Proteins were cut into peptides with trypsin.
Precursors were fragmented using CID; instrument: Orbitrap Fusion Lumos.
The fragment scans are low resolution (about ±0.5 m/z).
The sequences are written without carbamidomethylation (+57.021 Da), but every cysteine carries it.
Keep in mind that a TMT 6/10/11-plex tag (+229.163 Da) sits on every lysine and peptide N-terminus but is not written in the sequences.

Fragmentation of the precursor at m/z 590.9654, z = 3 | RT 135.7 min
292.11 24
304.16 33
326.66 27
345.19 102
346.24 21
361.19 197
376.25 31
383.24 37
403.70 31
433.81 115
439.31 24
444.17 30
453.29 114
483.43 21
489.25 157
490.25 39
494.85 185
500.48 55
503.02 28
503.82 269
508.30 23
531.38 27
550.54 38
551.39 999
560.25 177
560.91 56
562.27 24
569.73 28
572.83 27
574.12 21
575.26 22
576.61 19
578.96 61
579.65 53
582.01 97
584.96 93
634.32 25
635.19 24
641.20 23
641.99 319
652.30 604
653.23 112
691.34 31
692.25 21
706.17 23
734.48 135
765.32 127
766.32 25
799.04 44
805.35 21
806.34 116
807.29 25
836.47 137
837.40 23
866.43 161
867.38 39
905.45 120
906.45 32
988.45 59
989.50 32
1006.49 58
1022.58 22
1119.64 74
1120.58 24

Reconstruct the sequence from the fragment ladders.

A precursor at m/z 590.9654 with charge 3+ means a neutral mass of 1769.874 Da.

y series read C-terminus first; origin at water plus a proton (19.018):
y2 304.16: +285.14 = tentatively E + R, or V + W, order unknown
y3 361.19: +57.03 = G
y4 489.25: +128.06 = Q
y5 652.30: +163.05 = Y
y6 765.32: +113.02 = L/I
y7 866.43: +101.11 = T
Delta mass, final y ion to intact peptide (MH+): 904.45 = an unread stretch

b-ion series, N-terminus onward, starting at 1.007 (a proton):
b(n) 562.27: +561.26 = an unread stretch
b(n) 691.34: +129.07 = E
b(n) 806.34: +115.00 = D
b(n) 905.45: +99.11 = V
b(n) 1006.49: +101.04 = T
b(n) 1119.64: +113.15 = L/I

Partial sequence: <561.26>EDVTLYQG<285.14>. L = Leu or Ile.

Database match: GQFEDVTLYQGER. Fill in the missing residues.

- (+229.16)-GQF: calculated 561.311, observed 561.26
- ER: calculated 285.144, observed 285.14
Its calculated mass is 1769.879 Da, and the precursor gives 1769.874.

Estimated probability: 0.99
What each peak is: 304.16 = y2 +ER, 361.19 = y3 +G, 489.25 = y4 +Q, 652.30 = y5 +Y, 326.66 = y5^2, 765.32 = y6 +L, 383.24 = y6^2, 866.43 = y7 +T, 433.81 = y7^2, 483.43 = y8^2 +V, 562.27 = b3 +GQF, 691.34 = b4 +E, 806.34 = b5 +D, 905.45 = b6 +V, 453.29 = b6^2, 1006.49 = b7 +T, 503.82 = b7^2, 1119.64 = b8 +L, 560.25 = b8^2, 641.99 = b9^2 +Y, 734.48 = b11^2 +QG, 634.32 = y5-H2O, 988.45 = b7-H2O, 494.85 = b7-H2O^2, 551.39 = b8-H2O^2, 584.96 = precursor-H2O^3, 490.25 = y4 13C, 653.23 = y5 13C, 766.32 = y6 13C, 807.29 = b5 13C, 867.38 = y7 13C, 906.45 = b6 13C, 1120.58 = b8 13C